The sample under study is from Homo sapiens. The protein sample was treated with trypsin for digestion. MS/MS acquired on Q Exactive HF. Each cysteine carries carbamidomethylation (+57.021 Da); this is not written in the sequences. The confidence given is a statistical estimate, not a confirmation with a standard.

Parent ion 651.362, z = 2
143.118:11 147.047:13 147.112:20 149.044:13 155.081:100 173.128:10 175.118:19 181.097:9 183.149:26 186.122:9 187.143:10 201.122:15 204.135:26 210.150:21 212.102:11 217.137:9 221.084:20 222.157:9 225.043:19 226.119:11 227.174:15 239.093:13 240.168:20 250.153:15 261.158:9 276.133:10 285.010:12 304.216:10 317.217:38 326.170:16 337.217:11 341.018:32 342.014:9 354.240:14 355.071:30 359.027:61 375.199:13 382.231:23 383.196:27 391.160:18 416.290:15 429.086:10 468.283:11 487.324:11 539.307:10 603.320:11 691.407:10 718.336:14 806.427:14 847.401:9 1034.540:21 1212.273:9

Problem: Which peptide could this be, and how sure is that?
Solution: {"GPIDIDGFAVLGK": 0.99}

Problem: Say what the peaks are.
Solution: b2 at 155.08, y3 at 317.22, b4 at 383.20, y2 at 204.14, y10 at 1034.54, a3 at 240.17, y1 at 147.11, int(DGFA) at 391.16, int(PID) at 326.17, y4 at 416.29, b3-H2O at 250.15, y8 at 806.43, int(GFAV) at 375.20, y5 at 487.32, y7 at 691.41, int(GFA) at 276.13, y2-H2O at 186.12

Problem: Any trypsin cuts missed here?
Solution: There are none.